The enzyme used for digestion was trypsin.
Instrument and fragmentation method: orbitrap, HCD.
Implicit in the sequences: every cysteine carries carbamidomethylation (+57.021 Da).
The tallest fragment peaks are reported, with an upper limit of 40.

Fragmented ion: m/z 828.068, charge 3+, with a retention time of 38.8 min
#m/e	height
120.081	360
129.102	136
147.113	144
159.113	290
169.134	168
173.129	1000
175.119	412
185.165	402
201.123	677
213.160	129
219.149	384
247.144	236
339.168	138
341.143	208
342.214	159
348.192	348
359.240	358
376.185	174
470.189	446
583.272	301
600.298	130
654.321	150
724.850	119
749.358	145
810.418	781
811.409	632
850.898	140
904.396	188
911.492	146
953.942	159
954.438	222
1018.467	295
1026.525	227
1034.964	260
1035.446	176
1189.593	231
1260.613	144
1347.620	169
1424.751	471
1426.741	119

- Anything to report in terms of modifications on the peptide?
  No, nothing to report.

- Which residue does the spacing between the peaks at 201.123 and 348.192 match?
  The residue matching the gap of 147.069 is phenylalanine (F), residue mass 147.068.

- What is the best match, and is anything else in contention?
    TVFVEVDEDTSAYDTGHIEGAVK - 90%

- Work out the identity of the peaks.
  173.129 [a2] | 201.123 [b2] | 120.081 [Imm-F] | 348.192 [b3] | 1018.467 [y19++] | 159.113 [y3++] | 1189.593 [y11] | 1026.525 [y10] | 954.438 [y18++ isotope] | 904.396 [y17++] | 376.185 [int FVE] | 953.942 [y18++] | 911.492 [y9] | 147.113 [y1] | 1260.613 [y12] | 129.102 [y1-H2O] | 724.850 [y14++]

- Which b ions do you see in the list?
  b2 and b3.

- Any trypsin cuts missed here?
  No.

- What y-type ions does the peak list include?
  y1, y3, y9, y10, y11, y12, y14, y17, y18 and y19.